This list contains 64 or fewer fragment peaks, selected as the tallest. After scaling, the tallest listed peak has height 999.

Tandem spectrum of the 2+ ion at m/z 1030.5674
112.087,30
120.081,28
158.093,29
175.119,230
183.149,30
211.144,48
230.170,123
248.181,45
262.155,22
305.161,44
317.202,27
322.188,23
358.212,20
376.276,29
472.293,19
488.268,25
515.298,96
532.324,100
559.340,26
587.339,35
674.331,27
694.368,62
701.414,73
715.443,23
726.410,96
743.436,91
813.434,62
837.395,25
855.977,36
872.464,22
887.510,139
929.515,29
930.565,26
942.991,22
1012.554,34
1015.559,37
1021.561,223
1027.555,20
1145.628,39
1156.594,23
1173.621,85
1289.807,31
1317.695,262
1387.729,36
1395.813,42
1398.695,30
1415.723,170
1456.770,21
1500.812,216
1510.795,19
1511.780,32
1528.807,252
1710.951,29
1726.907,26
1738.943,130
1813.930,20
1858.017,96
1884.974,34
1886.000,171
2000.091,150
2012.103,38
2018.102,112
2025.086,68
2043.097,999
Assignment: [+229.1629]-SGGGVRPGFEGGQLPLFR
Reliability: near certain, 99%
Elemental formula: C90[13C]4H147N26[15N]O25 | Calculated monoisotopic mass: 2059.1166 Da | Precursor error: +1.8 ppm | Bonds covered: 10 of 17 | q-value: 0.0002 | Protein: Large ribosomal subunit protein uL15 (rplO, P0A0F5) | Organism: Staphylococcus aureus | Precursor neutral mass: 2059.120 Da
Explained peaks:
- 1317.695: y12
- 1528.807: b14
- 175.119: y1
- 1021.561: precursor-H2O(2+)
- 1500.812: a14
- 1886.000: b17
- 1415.723: b13
- 887.510: y8
- 1738.943: b16
- 230.170: whole tag
- 532.324: y4
- 1858.017: a17
- 726.410: b6-NH3
- 515.298: y4-NH3
- 743.436: b6
- 1173.621: b10
- 813.434: b15(2+)
- 211.144: int. LP
- 305.161: y2-NH3
- 1145.628: a10
- 1387.729: a13
- 587.339: b5
- 1511.780: b14-NH3
- 112.087: imm. R-NH3
- 1398.695: b13-NH3
- 183.149: int. LP-CO
- 1710.951: a16
- 158.093: y1-NH3
- 120.081: imm. F
- 317.202: b1
- 559.340: a5
- 1726.907: y17-NH3
- 488.268: b4
- 322.188: y2
- 715.443: a6
- 1156.594: b10-NH3
- 872.464: y17(2+)
- 1456.770: y13-NH3
- 1027.555: b9-NH3
- 358.212: int. PLF
- 1510.795: b14-H2O

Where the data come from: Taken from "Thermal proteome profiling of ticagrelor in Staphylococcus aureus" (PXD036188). Organism of origin: Staphylococcus aureus. Cells or lysate treated with ticagrelor doses, heated across a temperature range; soluble protein collected, processed by modified SP3, trypsin-digested, TMT-labelled, analysed by shotgun LC-MS/MS on a Q Exactive Orbitrap. Sample conditions: tmt mix: ticagrelor doses and temperatures (2D thermal proteome profiling). The digest was prepared with trypsin. Spectra were acquired on Q Exactive.